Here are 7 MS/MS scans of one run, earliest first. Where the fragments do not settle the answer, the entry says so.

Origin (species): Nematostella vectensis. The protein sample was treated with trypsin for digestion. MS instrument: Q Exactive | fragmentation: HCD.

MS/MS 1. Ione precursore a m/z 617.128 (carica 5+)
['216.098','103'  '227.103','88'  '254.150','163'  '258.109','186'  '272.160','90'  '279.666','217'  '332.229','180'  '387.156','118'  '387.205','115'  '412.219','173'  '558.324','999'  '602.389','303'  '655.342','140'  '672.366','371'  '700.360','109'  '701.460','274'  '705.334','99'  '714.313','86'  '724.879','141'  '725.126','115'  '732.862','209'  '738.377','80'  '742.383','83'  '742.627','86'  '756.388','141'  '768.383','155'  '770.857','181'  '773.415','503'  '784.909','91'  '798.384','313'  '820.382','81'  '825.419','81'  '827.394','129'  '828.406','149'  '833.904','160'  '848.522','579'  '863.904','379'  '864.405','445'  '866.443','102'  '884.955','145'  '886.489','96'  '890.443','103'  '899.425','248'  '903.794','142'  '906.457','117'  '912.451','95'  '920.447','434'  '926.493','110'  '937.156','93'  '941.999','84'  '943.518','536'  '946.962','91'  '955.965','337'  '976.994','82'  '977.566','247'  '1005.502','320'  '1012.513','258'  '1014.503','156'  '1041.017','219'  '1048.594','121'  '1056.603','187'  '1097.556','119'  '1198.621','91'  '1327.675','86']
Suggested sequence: IASVIARDEGWLAEHMMILGLTNPEGKK selected as M+2 [confident]
Matched peaks:
['216.098','103'[int(TN)]  '227.103','88'[int(PE)]  '254.150','163'[b3-H2O]  '258.109','186'[unknown]  '272.160','90'[b3]  '279.666','217'[y5(2+)]  '332.229','180'[y3]  '387.156','118'[unknown]  '387.205','115'[unknown]  '412.219','173'[int(PEGK)]  '558.324','999'[y5]  '602.389','303'[unknown]  '655.342','140'[y6-NH3]  '672.366','371'[y6]  '700.360','109'[unknown]  '701.460','274'[unknown]  '705.334','99'[unknown]  '714.313','86'[unknown]  '724.879','141'[unknown]  '725.126','115'[unknown]  '732.862','209'[unknown]  '738.377','80'[unknown]  '742.383','83'[unknown]  '742.627','86'[unknown]  '756.388','141'[b14(2+)]  '768.383','155'[unknown]  '770.857','181'[unknown]  '773.415','503'[y7]  '784.909','91'[y14(2+)]  '798.384','313'[unknown]  '820.382','81'[unknown]  '825.419','81'[unknown]  '827.394','129'[unknown]  '828.406','149'[unknown]  '833.904','160'[unknown]  '848.522','579'[unknown]  '863.904','379'[unknown]  '864.405','445'[unknown]  '866.443','102'[unknown]  '884.955','145'[y16(2+)]  '886.489','96'[y8]  '890.443','103'[b16(2+)]  '899.425','248'[unknown]  '903.794','142'[y24(3+)]  '906.457','117'[unknown]  '912.451','95'[unknown]  '920.447','434'[unknown]  '926.493','110'[y9-NH3]  '937.156','93'[unknown]  '941.999','84'[unknown]  '943.518','536'[y9]  '946.962','91'[b17-H2O(2+)]  '955.965','337'[b17(2+)]  '976.994','82'[unknown]  '977.566','247'[unknown]  '1005.502','320'[unknown]  '1012.513','258'[b18(2+)]  '1014.503','156'[unknown]  '1041.017','219'[unknown]  '1048.594','121'[unknown]  '1056.603','187'[y10]  '1097.556','119'[b20(2+)]  '1198.621','91'[b11]  '1327.675','86'[unknown]]

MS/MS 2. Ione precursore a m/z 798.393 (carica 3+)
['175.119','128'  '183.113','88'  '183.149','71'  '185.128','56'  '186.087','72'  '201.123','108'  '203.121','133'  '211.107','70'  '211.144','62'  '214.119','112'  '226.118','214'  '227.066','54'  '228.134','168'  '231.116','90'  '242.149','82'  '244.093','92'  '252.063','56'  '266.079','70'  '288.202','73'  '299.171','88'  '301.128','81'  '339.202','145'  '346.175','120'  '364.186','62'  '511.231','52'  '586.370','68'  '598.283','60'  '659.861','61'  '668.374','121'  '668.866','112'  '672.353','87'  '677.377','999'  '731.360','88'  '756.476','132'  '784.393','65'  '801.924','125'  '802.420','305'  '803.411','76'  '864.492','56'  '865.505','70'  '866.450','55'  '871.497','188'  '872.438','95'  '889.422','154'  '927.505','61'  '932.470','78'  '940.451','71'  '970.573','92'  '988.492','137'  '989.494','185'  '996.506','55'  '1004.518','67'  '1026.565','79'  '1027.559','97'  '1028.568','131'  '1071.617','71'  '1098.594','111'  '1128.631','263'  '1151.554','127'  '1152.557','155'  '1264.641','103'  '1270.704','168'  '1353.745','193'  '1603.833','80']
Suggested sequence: LNWN(deam)MEPLQLYVSAHNFGTR selected as M+2 [tentative]; LNWNMEPLQ(deam)LYVSAHNFGTR selected as M+2 [doubtful]
Matched peaks for the first candidate:
['175.119','128'[y1]  '183.113','88'[unknown]  '183.149','71'[unknown]  '185.128','56'[unknown]  '186.087','72'[unknown]  '201.123','108'[unknown]  '203.121','133'[unknown]  '211.107','70'[b2-NH3]  '211.144','62'[unknown]  '214.119','112'[unknown]  '226.118','214'[unknown]  '227.066','54'[unknown]  '228.134','168'[b2]  '231.116','90'[unknown]  '242.149','82'[unknown]  '244.093','92'[unknown]  '252.063','56'[unknown]  '266.079','70'[unknown]  '288.202','73'[unknown]  '299.171','88'[unknown]  '301.128','81'[unknown]  '339.202','145'[unknown]  '346.175','120'[unknown]  '364.186','62'[unknown]  '511.231','52'[b4-H2O]  '586.370','68'[unknown]  '598.283','60'[unknown]  '659.861','61'[unknown]  '668.374','121'[unknown]  '668.866','112'[unknown]  '672.353','87'[unknown]  '677.377','999'[unknown]  '731.360','88'[y6]  '756.476','132'[unknown]  '784.393','65'[y7-H2O]  '801.924','125'[y14(2+)]  '802.420','305'[y14(2+) isotope]  '803.411','76'[unknown]  '864.492','56'[unknown]  '865.505','70'[unknown]  '866.450','55'[y15(2+)]  '871.497','188'[unknown]  '872.438','95'[unknown]  '889.422','154'[y8]  '927.505','61'[unknown]  '932.470','78'[unknown]  '940.451','71'[unknown]  '970.573','92'[unknown]  '988.492','137'[y9]  '989.494','185'[y17(2+)]  '996.506','55'[unknown]  '1004.518','67'[unknown]  '1026.565','79'[unknown]  '1027.559','97'[unknown]  '1028.568','131'[unknown]  '1071.617','71'[unknown]  '1098.594','111'[unknown]  '1128.631','263'[unknown]  '1151.554','127'[y10]  '1152.557','155'[y10 isotope]  '1264.641','103'[y11]  '1270.704','168'[unknown]  '1353.745','193'[unknown]  '1603.833','80'[unknown]]

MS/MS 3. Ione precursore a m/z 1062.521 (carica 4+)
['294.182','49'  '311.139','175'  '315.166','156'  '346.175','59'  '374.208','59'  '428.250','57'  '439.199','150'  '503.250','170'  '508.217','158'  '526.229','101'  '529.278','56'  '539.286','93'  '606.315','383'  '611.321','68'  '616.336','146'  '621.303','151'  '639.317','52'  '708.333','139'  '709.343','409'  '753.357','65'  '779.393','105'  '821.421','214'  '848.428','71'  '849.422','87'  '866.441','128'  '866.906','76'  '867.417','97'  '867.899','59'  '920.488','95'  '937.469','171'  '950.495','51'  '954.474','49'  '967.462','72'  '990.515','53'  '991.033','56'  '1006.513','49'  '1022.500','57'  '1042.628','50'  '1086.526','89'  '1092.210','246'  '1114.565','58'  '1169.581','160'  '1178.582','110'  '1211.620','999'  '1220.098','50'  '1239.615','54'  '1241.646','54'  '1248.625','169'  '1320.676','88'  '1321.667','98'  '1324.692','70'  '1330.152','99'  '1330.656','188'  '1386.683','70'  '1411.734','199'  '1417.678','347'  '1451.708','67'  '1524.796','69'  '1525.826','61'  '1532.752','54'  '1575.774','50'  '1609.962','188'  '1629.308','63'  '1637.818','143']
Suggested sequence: unknown

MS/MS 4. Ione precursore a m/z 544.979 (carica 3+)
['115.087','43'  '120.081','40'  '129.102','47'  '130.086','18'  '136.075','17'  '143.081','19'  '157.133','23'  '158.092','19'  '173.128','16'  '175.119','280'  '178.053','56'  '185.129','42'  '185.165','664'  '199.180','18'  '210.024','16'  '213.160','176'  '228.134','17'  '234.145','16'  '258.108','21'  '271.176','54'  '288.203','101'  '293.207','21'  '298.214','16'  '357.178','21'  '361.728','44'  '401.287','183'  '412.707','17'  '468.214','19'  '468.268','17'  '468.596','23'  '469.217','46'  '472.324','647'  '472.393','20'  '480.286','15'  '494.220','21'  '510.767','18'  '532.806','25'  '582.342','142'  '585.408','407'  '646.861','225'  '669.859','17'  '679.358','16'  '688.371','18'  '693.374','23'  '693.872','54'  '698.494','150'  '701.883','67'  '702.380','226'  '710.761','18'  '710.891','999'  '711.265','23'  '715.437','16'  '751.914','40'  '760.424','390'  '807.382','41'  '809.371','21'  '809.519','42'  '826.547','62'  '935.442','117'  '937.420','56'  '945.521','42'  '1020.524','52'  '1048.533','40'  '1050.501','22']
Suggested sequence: IVQEVSEQLIALLR with a sodium ion in place of a proton (+21.982 Da); the site is not settled [fairly confident]
Matched peaks:
['115.087','43'[unknown]  '120.081','40'[unknown]  '129.102','47'[unknown]  '130.086','18'[unknown]  '136.075','17'[unknown]  '143.081','19'[unknown]  '157.133','23'[int(IA-CO)]  '158.092','19'[y1-NH3]  '173.128','16'[unknown]  '175.119','280'[y1]  '178.053','56'[unknown]  '185.129','42'[int(IA)]  '185.165','664'[a2]  '199.180','18'[unknown]  '210.024','16'[unknown]  '213.160','176'[b2]  '228.134','17'[int(VQ)]  '234.145','16'[unknown]  '258.108','21'[int(QE)]  '271.176','54'[y2-NH3]  '288.203','101'[y2]  '293.207','21'[y5(2+)]  '298.214','16'[int(LIA)]  '357.178','21'[int(VQE)]  '361.728','44'[unknown]  '401.287','183'[y3]  '412.707','17'[unknown]  '468.214','19'[unknown]  '468.268','17'[unknown]  '468.596','23'[unknown]  '469.217','46'[unknown]  '472.324','647'[y4]  '472.393','20'[unknown]  '480.286','15'[y8-H2O(2+)]  '494.220','21'[unknown]  '510.767','18'[unknown]  '532.806','25'[y9(2+)]  '582.342','142'[y10(2+)]  '585.408','407'[y5]  '646.861','225'[y11(2+)]  '669.859','17'[unknown]  '679.358','16'[unknown]  '688.371','18'[unknown]  '693.374','23'[unknown]  '693.872','54'[unknown]  '698.494','150'[y6]  '701.883','67'[y12-H2O(2+)]  '702.380','226'[y12-NH3(2+)]  '710.761','18'[unknown]  '710.891','999'[y12(2+)]  '711.265','23'[unknown]  '715.437','16'[unknown]  '751.914','40'[y13-NH3(2+)]  '760.424','390'[y13(2+)]  '807.382','41'[b7]  '809.371','21'[unknown]  '809.519','42'[y7-NH3]  '826.547','62'[y7]  '935.442','117'[b8]  '937.420','56'[unknown]  '945.521','42'[unknown]  '1020.524','52'[unknown]  '1048.533','40'[b9]  '1050.501','22'[unknown]]

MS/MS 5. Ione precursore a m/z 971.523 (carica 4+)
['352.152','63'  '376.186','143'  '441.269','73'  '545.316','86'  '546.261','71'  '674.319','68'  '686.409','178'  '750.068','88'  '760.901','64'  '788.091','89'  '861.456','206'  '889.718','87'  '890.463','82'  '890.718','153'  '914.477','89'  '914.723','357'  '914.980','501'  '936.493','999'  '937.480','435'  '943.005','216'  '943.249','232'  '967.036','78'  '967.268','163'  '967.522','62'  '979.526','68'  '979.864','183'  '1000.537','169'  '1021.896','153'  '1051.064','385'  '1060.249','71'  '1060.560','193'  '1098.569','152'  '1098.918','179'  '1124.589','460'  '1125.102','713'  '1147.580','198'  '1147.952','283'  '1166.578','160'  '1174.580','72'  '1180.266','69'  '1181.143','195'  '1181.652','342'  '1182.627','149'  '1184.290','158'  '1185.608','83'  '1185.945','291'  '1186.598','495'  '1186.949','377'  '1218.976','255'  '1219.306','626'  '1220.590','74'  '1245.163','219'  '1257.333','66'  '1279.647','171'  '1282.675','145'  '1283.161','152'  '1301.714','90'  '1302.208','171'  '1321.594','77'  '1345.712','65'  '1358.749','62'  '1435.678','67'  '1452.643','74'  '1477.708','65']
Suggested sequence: ILVDFDDKGYLLQIFTKPC(cam)QDRPTLFLEVIQR selected as M+2 [fairly confident]
Matched peaks:
['352.152','63'[unknown]  '376.186','143'[unknown]  '441.269','73'[b4]  '545.316','86'[unknown]  '546.261','71'[unknown]  '674.319','68'[unknown]  '686.409','178'[y11(2+)]  '750.068','88'[y18(3+)]  '760.901','64'[b13(2+)]  '788.091','89'[unknown]  '861.456','206'[unknown]  '889.718','87'[y29(4+)]  '890.463','82'[unknown]  '890.718','153'[unknown]  '914.477','89'[y30(4+)]  '914.723','357'[y30(4+) isotope]  '914.980','501'[y30(4+) 2nd isotope]  '936.493','999'[y15(2+)]  '937.480','435'[unknown]  '943.005','216'[unknown]  '943.249','232'[unknown]  '967.036','78'[unknown]  '967.268','163'[unknown]  '967.522','62'[unknown]  '979.526','68'[unknown]  '979.864','183'[unknown]  '1000.537','169'[y16(2+)]  '1021.896','153'[y25(3+)]  '1051.064','385'[y17(2+)]  '1060.249','71'[y26(3+)]  '1060.560','193'[unknown]  '1098.569','152'[y27(3+)]  '1098.918','179'[unknown]  '1124.589','460'[y18(2+)]  '1125.102','713'[b19-H2O(2+)]  '1147.580','198'[unknown]  '1147.952','283'[unknown]  '1166.578','160'[b10]  '1174.580','72'[unknown]  '1180.266','69'[unknown]  '1181.143','195'[y19(2+)]  '1181.652','342'[y19(2+) isotope]  '1182.627','149'[unknown]  '1184.290','158'[unknown]  '1185.608','83'[unknown]  '1185.945','291'[y29(3+)]  '1186.598','495'[unknown]  '1186.949','377'[unknown]  '1218.976','255'[y30(3+)]  '1219.306','626'[y30(3+) isotope]  '1220.590','74'[unknown]  '1245.163','219'[y20(2+)]  '1257.333','66'[unknown]  '1279.647','171'[b11]  '1282.675','145'[unknown]  '1283.161','152'[unknown]  '1301.714','90'[y21(2+)]  '1302.208','171'[y21(2+) isotope]  '1321.594','77'[unknown]  '1345.712','65'[unknown]  '1358.749','62'[unknown]  '1435.678','67'[unknown]  '1452.643','74'[unknown]  '1477.708','65'[unknown]]

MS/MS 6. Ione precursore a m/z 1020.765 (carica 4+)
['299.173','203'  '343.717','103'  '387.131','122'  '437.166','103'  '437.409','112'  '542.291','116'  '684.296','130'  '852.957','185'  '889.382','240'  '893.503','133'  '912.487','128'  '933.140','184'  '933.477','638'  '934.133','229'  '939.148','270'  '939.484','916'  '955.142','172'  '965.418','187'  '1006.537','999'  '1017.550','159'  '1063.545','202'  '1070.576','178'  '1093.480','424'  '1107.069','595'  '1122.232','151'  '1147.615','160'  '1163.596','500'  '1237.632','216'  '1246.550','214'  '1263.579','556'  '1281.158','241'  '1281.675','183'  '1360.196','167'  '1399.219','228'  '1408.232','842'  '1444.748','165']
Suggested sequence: AINPEC(cam)GFFGVAPGTSFLSNPIAMSTFQKDTIFTNVAK selected as M+2 [tentative]
Matched peaks:
['299.173','203'[b3]  '343.717','103'[unknown]  '387.131','122'[int(PEC(cam))]  '437.166','103'[unknown]  '437.409','112'[unknown]  '542.291','116'[unknown]  '684.296','130'[unknown]  '852.957','185'[unknown]  '889.382','240'[b8]  '893.503','133'[y8]  '912.487','128'[unknown]  '933.140','184'[unknown]  '933.477','638'[unknown]  '934.133','229'[unknown]  '939.148','270'[y26(3+)]  '939.484','916'[y26(3+) isotope]  '955.142','172'[unknown]  '965.418','187'[unknown]  '1006.537','999'[y18(2+)]  '1017.550','159'[unknown]  '1063.545','202'[y19(2+)]  '1070.576','178'[unknown]  '1093.480','424'[b10]  '1107.069','595'[y20(2+)]  '1122.232','151'[unknown]  '1147.615','160'[unknown]  '1163.596','500'[y21(2+)]  '1237.632','216'[unknown]  '1246.550','214'[b12-NH3]  '1263.579','556'[b12]  '1281.158','241'[unknown]  '1281.675','183'[unknown]  '1360.196','167'[unknown]  '1399.219','228'[y26-H2O(2+)]  '1408.232','842'[y26(2+)]  '1444.748','165'[unknown]]

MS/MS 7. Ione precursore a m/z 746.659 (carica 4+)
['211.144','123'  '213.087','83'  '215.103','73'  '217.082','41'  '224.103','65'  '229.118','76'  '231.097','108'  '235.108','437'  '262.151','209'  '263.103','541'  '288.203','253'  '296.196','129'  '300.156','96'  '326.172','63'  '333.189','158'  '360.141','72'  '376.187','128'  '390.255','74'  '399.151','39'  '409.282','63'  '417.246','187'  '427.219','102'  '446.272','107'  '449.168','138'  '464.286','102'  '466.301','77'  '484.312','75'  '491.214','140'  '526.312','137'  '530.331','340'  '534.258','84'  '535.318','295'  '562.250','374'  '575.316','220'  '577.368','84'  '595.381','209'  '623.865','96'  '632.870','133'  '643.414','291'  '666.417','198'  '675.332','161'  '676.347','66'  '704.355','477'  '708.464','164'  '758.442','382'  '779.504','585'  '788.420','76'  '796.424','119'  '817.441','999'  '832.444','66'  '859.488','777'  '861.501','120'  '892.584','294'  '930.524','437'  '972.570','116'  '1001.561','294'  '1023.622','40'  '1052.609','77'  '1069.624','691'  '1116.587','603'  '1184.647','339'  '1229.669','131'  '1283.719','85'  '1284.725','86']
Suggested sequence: IPVVSVIAIMGTTEESAVDPLTDILELR selected as M+2 [confident]
Matched peaks:
['211.144','123'[b2]  '213.087','83'[int(DP)]  '215.103','73'[int(VD)]  '217.082','41'[int(ES)]  '224.103','65'[unknown]  '229.118','76'[int(DI)]  '231.097','108'[int(TE)]  '235.108','437'[unknown]  '262.151','209'[unknown]  '263.103','541'[unknown]  '288.203','253'[y2]  '296.196','129'[int(PVV)]  '300.156','96'[unknown]  '326.172','63'[int(DPL)]  '333.189','158'[unknown]  '360.141','72'[int(TEE)]  '376.187','128'[unknown]  '390.255','74'[unknown]  '399.151','39'[unknown]  '409.282','63'[b4]  '417.246','187'[y3]  '427.219','102'[int(DPLT)]  '446.272','107'[unknown]  '449.168','138'[unknown]  '464.286','102'[unknown]  '466.301','77'[unknown]  '484.312','75'[unknown]  '491.214','140'[unknown]  '526.312','137'[y9-H2O(2+)]  '530.331','340'[y4]  '534.258','84'[unknown]  '535.318','295'[y9(2+)]  '562.250','374'[unknown]  '575.316','220'[unknown]  '577.368','84'[b6-H2O]  '595.381','209'[b6]  '623.865','96'[unknown]  '632.870','133'[unknown]  '643.414','291'[y5]  '666.417','198'[unknown]  '675.332','161'[unknown]  '676.347','66'[unknown]  '704.355','477'[unknown]  '708.464','164'[b7]  '758.442','382'[y6]  '779.504','585'[b8]  '788.420','76'[unknown]  '796.424','119'[unknown]  '817.441','999'[unknown]  '832.444','66'[unknown]  '859.488','777'[y7]  '861.501','120'[unknown]  '892.584','294'[b9]  '930.524','437'[unknown]  '972.570','116'[y8]  '1001.561','294'[unknown]  '1023.622','40'[b10]  '1052.609','77'[y9-NH3]  '1069.624','691'[y9]  '1116.587','603'[unknown]  '1184.647','339'[y10]  '1229.669','131'[unknown]  '1283.719','85'[y11]  '1284.725','86'[y11 isotope]]